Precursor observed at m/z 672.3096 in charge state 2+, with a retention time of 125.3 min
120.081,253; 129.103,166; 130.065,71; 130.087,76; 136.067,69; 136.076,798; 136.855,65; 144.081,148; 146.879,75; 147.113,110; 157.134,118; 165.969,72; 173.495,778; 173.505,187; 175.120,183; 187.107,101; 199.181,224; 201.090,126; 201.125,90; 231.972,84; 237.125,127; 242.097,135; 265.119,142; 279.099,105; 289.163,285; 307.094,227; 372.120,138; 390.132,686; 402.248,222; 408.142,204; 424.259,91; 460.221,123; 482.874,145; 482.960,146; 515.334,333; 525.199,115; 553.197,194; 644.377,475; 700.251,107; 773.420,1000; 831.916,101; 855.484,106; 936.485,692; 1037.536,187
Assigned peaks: {"y1": 175.12, "y2": 289.16, "y3": 402.25, "y4": 515.33, "y5": 644.38, "y6": 773.42, "y7": 936.49, "y8": 1037.54, "b2": 307.09, "b3": 408.14, "b5": 700.25, "b3-18": 390.13, "b4-18": 553.20, "a2": 279.10, "YT-28 internal": 237.13, "YT internal": 265.12, "imm. Y": 136.08}
Peptide: [Formyl]-DYTYEELLNR (prob. 0.90)
Mods: formylation on the N-terminus | Elemental formula: C59H86N14O22 | Theoretical neutral mass: 1342.6041 Da | Error: +0.4 ppm | Bond coverage: 8 of 9 | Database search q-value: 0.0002 | Protein match: Eukaryotic translation initiation factor 2 subunit 2 (EIF2S2, P20042) | Location: 173-182 | Precursor neutral mass: 1342.605 Da

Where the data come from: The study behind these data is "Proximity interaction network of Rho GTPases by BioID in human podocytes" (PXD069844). Material from Homo sapiens was analysed. Doxycycline-induced BirA-Rho GTPase, 50 uM biotin 16 h, RIPA lysis, streptavidin pulldown, gel stacking band, trypsin digestion, nanoLC 3 h gradient, Orbitrap Fusion HCD, Mascot search. Conditions of this sample: material: immortalized podocytes, streptavidin pulldown; treatment: BioID bait Cdc42; genotype: wild type. Digestion was done with trypsin. Instrument of acquisition: Orbitrap Fusion.